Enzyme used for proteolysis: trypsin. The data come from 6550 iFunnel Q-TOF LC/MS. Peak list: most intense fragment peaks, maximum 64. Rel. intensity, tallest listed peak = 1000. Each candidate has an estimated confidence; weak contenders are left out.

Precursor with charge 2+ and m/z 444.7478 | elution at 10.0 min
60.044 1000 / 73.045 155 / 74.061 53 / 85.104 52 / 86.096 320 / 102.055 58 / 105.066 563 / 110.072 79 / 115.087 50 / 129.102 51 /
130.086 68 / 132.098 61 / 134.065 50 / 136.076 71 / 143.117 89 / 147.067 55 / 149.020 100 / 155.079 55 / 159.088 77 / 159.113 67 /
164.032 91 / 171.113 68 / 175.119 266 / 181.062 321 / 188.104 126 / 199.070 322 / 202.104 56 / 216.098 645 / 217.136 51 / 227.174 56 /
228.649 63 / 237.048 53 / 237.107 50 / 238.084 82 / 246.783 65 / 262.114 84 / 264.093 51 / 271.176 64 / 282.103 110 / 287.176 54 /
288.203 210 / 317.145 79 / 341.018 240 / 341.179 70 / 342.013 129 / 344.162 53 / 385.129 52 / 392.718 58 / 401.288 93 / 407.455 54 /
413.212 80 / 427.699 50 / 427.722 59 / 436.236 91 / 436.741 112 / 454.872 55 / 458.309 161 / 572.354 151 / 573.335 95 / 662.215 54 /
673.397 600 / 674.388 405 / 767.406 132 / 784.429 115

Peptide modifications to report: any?
No, nothing to report.

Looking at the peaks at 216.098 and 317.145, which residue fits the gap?
A difference of 101.047 is observed; it matches threonine (T), residue mass 101.048.

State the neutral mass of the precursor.
887.481 Da, which is the difference m/z − 1.00728 multiplied by 2.

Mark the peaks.
y(1) = 175.119 | y(2) = 288.203 | y(3) = 401.288 | y(4) = 458.309 | y(5) = 572.354 | y(6) = 673.397 | b(2) = 216.098 | b(3) = 317.145 | y(2)-NH3 = 271.176 | y(7)-NH3 = 784.429 | y(7)-NH3^2 = 392.718 | b(2)-NH3 = 199.070 | a(1) = 60.044 | a(2) = 188.104 | p-NH3^2 = 436.236 | GI-CO internal = 143.117 | GI internal = 171.113 | II internal = 227.174 | imm(T) = 74.061 | imm(L/I) = 86.096

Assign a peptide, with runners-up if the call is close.
SQTNGIIR
Confidence in the match: 99%

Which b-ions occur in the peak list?
b2 and b3.